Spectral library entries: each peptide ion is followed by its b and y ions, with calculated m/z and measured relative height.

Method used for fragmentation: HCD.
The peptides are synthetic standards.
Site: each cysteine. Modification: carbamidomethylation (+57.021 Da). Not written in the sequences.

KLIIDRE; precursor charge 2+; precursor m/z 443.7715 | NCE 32
mz = 242.186 rel = 5 annotation = b2 / mz = 304.162 rel = 16 annotation = y2 / mz = 355.270 rel = 3 annotation = b3 / mz = 419.188 rel = 8 annotation = y3 /
mz = 532.273 rel = 34 annotation = y4 / mz = 645.357 rel = 100 annotation = y5 / mz = 758.441 rel = 70 annotation = y6

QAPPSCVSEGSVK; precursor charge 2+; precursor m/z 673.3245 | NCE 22
mz = 200.103 rel = 4 annotation = b2 / mz = 573.777 rel = 100 annotation = y11++ / mz = 606.309 rel = 2 annotation = y6 / mz = 609.295 rel = 1 annotation = y12++ /
mz = 705.378 rel = 1 annotation = y7 / mz = 865.408 rel = 1 annotation = y8 / mz = 1049.493 rel = 4 annotation = y10 / mz = 1146.546 rel = 11 annotation = y11

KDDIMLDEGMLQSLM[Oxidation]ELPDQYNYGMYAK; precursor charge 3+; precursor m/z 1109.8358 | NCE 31
mz = 147.113 rel = 11 annotation = y1 / mz = 218.150 rel = 13 annotation = y2 / mz = 244.129 rel = 4 annotation = b2 / mz = 359.156 rel = 15 annotation = b3 /
mz = 381.213 rel = 16 annotation = y3 / mz = 472.240 rel = 14 annotation = b4 / mz = 512.254 rel = 3 annotation = y4 / mz = 569.275 rel = 32 annotation = y5 /
mz = 603.281 rel = 11 annotation = b5 / mz = 675.295 rel = 19 annotation = y11++ / mz = 716.365 rel = 23 annotation = b6 / mz = 732.339 rel = 28 annotation = y6 /
mz = 831.392 rel = 14 annotation = b7 / mz = 846.381 rel = 20 annotation = y7 / mz = 933.420 rel = 4 annotation = b16++ / mz = 960.434 rel = 12 annotation = b8 /
mz = 1009.445 rel = 14 annotation = y8 / mz = 1017.456 rel = 12 annotation = b9 / mz = 1137.503 rel = 13 annotation = y9 / mz = 1148.496 rel = 13 annotation = b10 /
mz = 1252.530 rel = 13 annotation = y10 / mz = 1349.583 rel = 100 annotation = y11 / mz = 1462.667 rel = 5 annotation = y12

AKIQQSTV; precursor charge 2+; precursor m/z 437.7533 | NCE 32
mz = 118.086 rel = 100 annotation = y1 / mz = 200.139 rel = 65 annotation = b2 / mz = 219.134 rel = 66 annotation = y2 / mz = 221.145 rel = 4 annotation = b4++ /
mz = 285.174 rel = 6 annotation = b5++ / mz = 313.223 rel = 30 annotation = b3 / mz = 328.690 rel = 5 annotation = b6++ / mz = 434.225 rel = 6 annotation = y4 /
mz = 441.282 rel = 28 annotation = b4 / mz = 569.341 rel = 19 annotation = b5 / mz = 656.373 rel = 12 annotation = b6 / mz = 757.420 rel = 13 annotation = b7 /
mz = 803.462 rel = 3 annotation = y7

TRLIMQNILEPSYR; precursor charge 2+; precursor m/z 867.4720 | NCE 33
mz = 175.119 rel = 38 annotation = y1 / mz = 522.267 rel = 100 annotation = y4 / mz = 991.521 rel = 12 annotation = y8 / mz = 1212.677 rel = 88 annotation = b10 /
mz = 1250.620 rel = 25 annotation = y10

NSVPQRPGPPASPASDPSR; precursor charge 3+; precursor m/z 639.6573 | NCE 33
mz = 175.119 rel = 2 annotation = y1 / mz = 202.082 rel = 10 annotation = b2 / mz = 301.151 rel = 11 annotation = b3 / mz = 359.204 rel = 32 annotation = y3 /
mz = 365.180 rel = 5 annotation = y7++ / mz = 541.267 rel = 1 annotation = y11++ / mz = 561.263 rel = 2 annotation = y5 / mz = 632.300 rel = 2 annotation = y6 /
mz = 696.355 rel = 2 annotation = y14++ / mz = 729.353 rel = 6 annotation = y7 / mz = 760.384 rel = 2 annotation = y15++ / mz = 808.911 rel = 100 annotation = y16++ /
mz = 816.385 rel = 2 annotation = y8 / mz = 858.445 rel = 7 annotation = y17++ / mz = 887.422 rel = 1 annotation = y9 / mz = 984.474 rel = 2 annotation = y10 /
mz = 1235.601 rel = 3 annotation = y13

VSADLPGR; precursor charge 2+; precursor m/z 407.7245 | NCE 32
mz = 175.119 rel = 12 annotation = y1 / mz = 187.108 rel = 20 annotation = b2 / mz = 221.642 rel = 2 annotation = y4++ / mz = 232.140 rel = 2 annotation = y2 /
mz = 329.193 rel = 46 annotation = y3 / mz = 373.172 rel = 3 annotation = b4 / mz = 442.277 rel = 100 annotation = y4 / mz = 557.304 rel = 37 annotation = y5 /
mz = 628.341 rel = 57 annotation = y6 / mz = 715.373 rel = 90 annotation = y7

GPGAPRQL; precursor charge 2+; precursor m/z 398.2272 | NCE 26
mz = 132.102 rel = 2 annotation = y1 / mz = 155.081 rel = 18 annotation = b2 / mz = 212.103 rel = 19 annotation = b3 / mz = 257.161 rel = 3 annotation = y4++ /
mz = 283.140 rel = 22 annotation = b4 / mz = 332.680 rel = 2 annotation = b7++ / mz = 369.716 rel = 27 annotation = y7++ / mz = 416.262 rel = 1 annotation = y3 /
mz = 513.314 rel = 100 annotation = y4 / mz = 584.352 rel = 11 annotation = y5 / mz = 641.373 rel = 85 annotation = y6 / mz = 664.353 rel = 2 annotation = b7

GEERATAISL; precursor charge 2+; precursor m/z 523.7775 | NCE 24
mz = 132.102 rel = 18 annotation = y1 / mz = 187.071 rel = 2 annotation = b2 / mz = 219.134 rel = 84 annotation = y2 / mz = 332.218 rel = 4 annotation = y3 /
mz = 358.172 rel = 3 annotation = b7++ / mz = 414.714 rel = 6 annotation = b8++ / mz = 458.230 rel = 14 annotation = b9++ / mz = 543.252 rel = 2 annotation = b5 /
mz = 644.300 rel = 5 annotation = b6 / mz = 715.337 rel = 24 annotation = b7 / mz = 828.421 rel = 100 annotation = b8 / mz = 860.484 rel = 1 annotation = y8 /
mz = 915.453 rel = 23 annotation = b9